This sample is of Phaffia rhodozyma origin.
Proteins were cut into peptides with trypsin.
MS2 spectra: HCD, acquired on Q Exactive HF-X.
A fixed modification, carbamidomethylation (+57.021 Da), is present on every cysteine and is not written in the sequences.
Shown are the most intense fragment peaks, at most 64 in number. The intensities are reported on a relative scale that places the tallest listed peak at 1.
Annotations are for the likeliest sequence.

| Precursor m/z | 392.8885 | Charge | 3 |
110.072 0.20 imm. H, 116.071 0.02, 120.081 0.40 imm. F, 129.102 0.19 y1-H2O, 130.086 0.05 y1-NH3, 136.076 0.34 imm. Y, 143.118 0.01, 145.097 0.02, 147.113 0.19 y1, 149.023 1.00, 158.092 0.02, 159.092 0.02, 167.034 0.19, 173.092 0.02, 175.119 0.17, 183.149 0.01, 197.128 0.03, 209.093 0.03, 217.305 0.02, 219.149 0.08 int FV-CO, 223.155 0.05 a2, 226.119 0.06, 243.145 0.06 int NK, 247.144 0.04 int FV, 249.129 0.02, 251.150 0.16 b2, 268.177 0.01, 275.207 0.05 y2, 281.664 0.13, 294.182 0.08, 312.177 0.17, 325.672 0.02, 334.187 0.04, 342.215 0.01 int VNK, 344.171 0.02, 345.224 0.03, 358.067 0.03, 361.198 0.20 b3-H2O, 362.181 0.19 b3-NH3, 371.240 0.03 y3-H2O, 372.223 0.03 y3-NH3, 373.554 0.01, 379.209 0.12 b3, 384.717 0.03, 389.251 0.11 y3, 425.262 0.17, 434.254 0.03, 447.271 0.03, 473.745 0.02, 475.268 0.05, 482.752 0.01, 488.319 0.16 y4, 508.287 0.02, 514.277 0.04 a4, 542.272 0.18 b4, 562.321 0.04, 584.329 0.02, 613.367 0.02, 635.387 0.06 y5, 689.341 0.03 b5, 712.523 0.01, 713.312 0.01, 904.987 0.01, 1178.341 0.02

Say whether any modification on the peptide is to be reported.
No, none.

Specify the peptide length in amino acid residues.
Its length is 9 residues.

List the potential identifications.
- HLQYFVNKK	confident, 99%